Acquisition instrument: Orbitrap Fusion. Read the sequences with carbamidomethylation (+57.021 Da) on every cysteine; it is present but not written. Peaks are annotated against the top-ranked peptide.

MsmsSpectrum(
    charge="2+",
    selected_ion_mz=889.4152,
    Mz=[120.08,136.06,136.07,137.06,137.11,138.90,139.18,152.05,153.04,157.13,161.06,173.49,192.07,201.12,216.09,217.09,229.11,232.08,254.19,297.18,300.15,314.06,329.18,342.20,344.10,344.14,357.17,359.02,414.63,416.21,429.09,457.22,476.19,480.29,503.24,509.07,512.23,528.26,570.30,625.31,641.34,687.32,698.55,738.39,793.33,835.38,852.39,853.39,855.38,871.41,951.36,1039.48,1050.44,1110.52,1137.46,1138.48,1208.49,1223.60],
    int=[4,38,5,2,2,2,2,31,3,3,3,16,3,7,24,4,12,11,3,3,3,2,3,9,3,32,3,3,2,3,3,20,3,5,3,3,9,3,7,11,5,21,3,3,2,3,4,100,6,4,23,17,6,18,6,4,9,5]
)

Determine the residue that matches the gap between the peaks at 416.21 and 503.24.
The gap equals 87.03 and corresponds to serine (S), which has a residue mass of 87.03.

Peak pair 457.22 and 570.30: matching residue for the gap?
Delta = 113.08; match: leucine or isoleucine (L/I) (residue mass 113.08).

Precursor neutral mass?
Evaluating 2 × (m/z − 1.00728) gives 1776.816 Da.

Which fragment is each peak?
329.18	y3
416.21	y4
503.24	y5
687.32	y7
951.36	y9
476.19	y9(2+)
1050.44	y10
1137.46	y11
1208.49	y12
229.11	b2
344.14	b3
457.22	b4
570.30	b5
641.34	b6
853.39	y9-H3PO4
1039.48	y11-H3PO4
1110.52	y12-H3PO4
1223.60	y13-H3PO4
201.12	a2
342.20	LDL internal
1138.48	y11+i

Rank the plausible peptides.
DLDLLASVPS[+79.9663]PSSSGSR[+10.0083]
Conf.: almost certain, 98%

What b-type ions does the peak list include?
b2, b3, b4, b5 and b6.

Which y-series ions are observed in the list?
y3, y4, y5, y7, y9, y10, y11 and y12.

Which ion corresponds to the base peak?
m/z 853.39 represents y9-H3PO4, namely the last 9 residues (PSPSSSGSR), charge 1+ after loss of phosphoric acid.

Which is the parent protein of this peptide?
Stromal membrane-associated protein 2 (SMAP2, Q8WU79), residues 210 to 226.